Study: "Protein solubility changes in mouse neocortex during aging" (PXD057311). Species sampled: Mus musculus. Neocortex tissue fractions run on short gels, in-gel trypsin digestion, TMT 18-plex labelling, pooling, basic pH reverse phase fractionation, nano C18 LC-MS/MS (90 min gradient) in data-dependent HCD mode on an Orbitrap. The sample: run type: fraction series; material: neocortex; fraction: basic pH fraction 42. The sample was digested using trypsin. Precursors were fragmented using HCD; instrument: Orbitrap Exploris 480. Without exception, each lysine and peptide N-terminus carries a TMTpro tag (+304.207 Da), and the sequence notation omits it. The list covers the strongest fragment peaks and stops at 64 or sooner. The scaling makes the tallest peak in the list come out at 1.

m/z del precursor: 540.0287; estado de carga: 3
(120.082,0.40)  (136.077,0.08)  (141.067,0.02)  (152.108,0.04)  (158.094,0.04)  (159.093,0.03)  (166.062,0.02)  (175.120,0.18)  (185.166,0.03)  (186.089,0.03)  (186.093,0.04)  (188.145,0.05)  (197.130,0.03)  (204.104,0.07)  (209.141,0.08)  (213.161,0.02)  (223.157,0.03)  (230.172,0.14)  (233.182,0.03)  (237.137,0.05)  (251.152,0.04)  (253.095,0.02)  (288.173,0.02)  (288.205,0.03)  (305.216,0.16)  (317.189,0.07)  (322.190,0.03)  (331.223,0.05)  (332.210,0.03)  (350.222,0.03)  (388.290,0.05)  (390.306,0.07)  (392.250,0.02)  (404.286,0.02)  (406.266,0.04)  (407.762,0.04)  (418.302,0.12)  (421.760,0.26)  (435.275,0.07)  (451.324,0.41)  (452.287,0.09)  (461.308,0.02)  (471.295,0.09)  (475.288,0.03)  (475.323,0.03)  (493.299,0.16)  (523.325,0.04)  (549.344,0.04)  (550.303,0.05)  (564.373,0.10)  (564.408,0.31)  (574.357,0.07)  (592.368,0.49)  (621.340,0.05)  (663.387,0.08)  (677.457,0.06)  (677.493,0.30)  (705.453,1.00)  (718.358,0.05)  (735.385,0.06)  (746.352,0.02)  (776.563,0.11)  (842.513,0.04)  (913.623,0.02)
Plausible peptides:
1. TSVLHVLIK 99%
Molecular formula: C63[13C]14H134N14[15N]4O18
Monoisotopic mass: 1617.0475 Da
Mass error: +10.4 ppm
Protein match: Pyruvate dehydrogenase phosphatase regulatory subunit, mitochondrial (Pdpr, Q7TSQ8)
Protein positions: 209-217
Neutral mass: 1617.064 Da
Residues the ladder does not order: none
Interpreted peaks:
| m/z | ion |
|---|---|
| 451.324 | y1 |
| 564.408 | y2 |
| 677.493 | y3 |
| 776.563 | y4 |
| 913.623 | y5 |
| 406.266 | b1 |
| 493.299 | b2 |
| 592.368 | b3 |
| 705.453 | b4 |
| 842.513 | b5 |
| 421.760 | b5²⁺ |
| 471.295 | b6²⁺ |
| 475.288 | b2-H2O |
| 574.357 | b3-H2O |
| 564.373 | a3 |
| 677.457 | a4 |
| 185.166 | internal VL-CO |
| 209.141 | internal HV-CO |
| 213.161 | internal VL |
| 223.157 | internal LH-CO |
| 237.137 | internal HV |
| 251.152 | internal LH |
| 350.222 | internal VLH |
| 305.216 | tag ion |